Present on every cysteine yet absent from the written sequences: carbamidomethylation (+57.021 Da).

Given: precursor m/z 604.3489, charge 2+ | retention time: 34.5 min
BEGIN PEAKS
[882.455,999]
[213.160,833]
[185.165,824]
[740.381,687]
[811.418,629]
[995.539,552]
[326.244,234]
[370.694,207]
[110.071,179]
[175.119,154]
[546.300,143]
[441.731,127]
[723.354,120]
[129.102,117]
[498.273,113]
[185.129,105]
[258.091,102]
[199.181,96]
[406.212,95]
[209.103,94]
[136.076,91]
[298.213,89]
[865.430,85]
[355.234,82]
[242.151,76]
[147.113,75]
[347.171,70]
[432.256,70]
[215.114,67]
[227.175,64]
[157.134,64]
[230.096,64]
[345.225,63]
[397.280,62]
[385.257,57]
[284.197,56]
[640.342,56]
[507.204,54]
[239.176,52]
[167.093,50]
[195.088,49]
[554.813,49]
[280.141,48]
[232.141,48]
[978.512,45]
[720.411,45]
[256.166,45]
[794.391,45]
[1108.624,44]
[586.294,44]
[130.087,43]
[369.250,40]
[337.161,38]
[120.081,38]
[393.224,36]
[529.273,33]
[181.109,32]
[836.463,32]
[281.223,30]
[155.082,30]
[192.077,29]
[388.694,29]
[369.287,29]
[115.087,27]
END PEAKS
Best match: VLIAAHGNSLRG
Match probability: 99%
Mods: none
Molecular formula: C52H90N18O15
Mass error: -0.0 ppm
Backbone bonds with an ion: 9 of 11
Residues whose order the peaks leave open: H6-G7, R11-G12
Peak identities:
| m/z | ion |
|---|---|
| 110.071 | H immonium |
| 157.134 | int. IA-CO |
| 167.093 | int. HG-CO |
| 181.109 | int. AH-CO |
| 185.129 | int. IA |
| 185.165 | a2 |
| 195.088 | int. HG |
| 199.181 | int. LI-CO |
| 209.103 | int. AH |
| 213.160 | b2 |
| 215.114 | y2-NH3 |
| 227.175 | int. LI |
| 232.141 | y2 |
| 256.166 | int. IAA |
| 280.141 | int. AAH |
| 298.213 | int. LIA |
| 326.244 | b3 |
| 337.161 | int. AAHG |
| 345.225 | y3 |
| 369.250 | int. LIAA |
| 369.287 | a4 |
| 370.694 | y7 2+ |
| 393.224 | int. IAAH |
| 397.280 | b4 |
| 406.212 | y8 2+ |
| 432.256 | y4 |
| 441.731 | y9 2+ |
| 498.273 | y10 2+ |
| 529.273 | y5-NH3 |
| 546.300 | y5 |
| 554.813 | y11 2+ |
| 586.294 | y6-NH3 |
| 723.354 | y7-NH3 |
| 740.381 | y7 |
| 794.391 | y8-NH3 |
| 811.418 | y8 |
| 865.430 | y9-NH3 |
| 882.455 | y9 |
| 978.512 | y10-NH3 |
| 995.539 | y10 |
| 1108.624 | y11 |

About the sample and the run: Sample origin: Homo sapiens. Conditions of this sample: clinical group: histologically normal; time: adult; material: frontal cortex; extract: SDS-PAGE gel protein fractionation; method: gel fractionation, LTQ Orbitrap Elite; fraction: 20. Frag. method: HCD.